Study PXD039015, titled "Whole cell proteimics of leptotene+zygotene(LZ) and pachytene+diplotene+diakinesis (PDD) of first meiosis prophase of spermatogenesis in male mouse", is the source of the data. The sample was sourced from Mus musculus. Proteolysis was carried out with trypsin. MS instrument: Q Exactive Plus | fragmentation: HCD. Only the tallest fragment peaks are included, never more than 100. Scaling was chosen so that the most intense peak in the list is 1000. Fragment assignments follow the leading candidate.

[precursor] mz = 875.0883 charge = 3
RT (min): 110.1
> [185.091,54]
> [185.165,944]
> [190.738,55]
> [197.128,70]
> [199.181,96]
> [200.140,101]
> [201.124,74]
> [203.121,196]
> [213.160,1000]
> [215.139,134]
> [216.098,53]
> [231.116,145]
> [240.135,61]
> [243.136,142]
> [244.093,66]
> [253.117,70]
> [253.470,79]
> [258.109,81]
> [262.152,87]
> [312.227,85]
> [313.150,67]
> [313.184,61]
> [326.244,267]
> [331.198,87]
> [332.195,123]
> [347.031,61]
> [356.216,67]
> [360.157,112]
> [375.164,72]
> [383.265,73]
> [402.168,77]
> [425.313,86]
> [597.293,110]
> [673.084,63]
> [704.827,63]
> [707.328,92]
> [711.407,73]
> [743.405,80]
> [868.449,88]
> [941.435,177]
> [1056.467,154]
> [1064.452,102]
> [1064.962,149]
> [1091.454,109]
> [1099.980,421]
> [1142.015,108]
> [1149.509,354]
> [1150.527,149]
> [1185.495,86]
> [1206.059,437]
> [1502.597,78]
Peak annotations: 262.152 y2 +SR, 707.328 y5 +QWM, 941.435 y7 +SF, 1056.467 y8 +D, 1185.495 y9 +E, 1502.597 y12 +STE, 1064.452 y17++, 1099.980 y18++ +A, 1149.509 y19++ +V, 1206.059 y20++ +I, 213.160 b2 +IV, 326.244 b3 +I, 425.313 b4 +V, 1091.454 y18-NH3++, 185.165 a2, 258.109 int(EQ), 312.227 int(VIV), 383.265 int(VIVA), 1064.962 y17++ iso1
Peptide: IVIVAEQRPDSTEEDSFQWMSR
Certainty: 90%
Not ruled out: none close
Chemical formula: C113H175N31O39S | Theoretical neutral mass: 2622.2384 Da | Mass error: +1.8 ppm | Cleavages seen: 10 of 21 | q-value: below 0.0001 | Protein: Disco interacting protein 2 homolog C (Dip2c, E9PWR4) | Location: 841-862 | Measured neutral mass: 2622.243 Da | Order not shown by the fragments: I1-V2, E6-D10, S11-E13, S16-F17, Q18-M20, S21-R22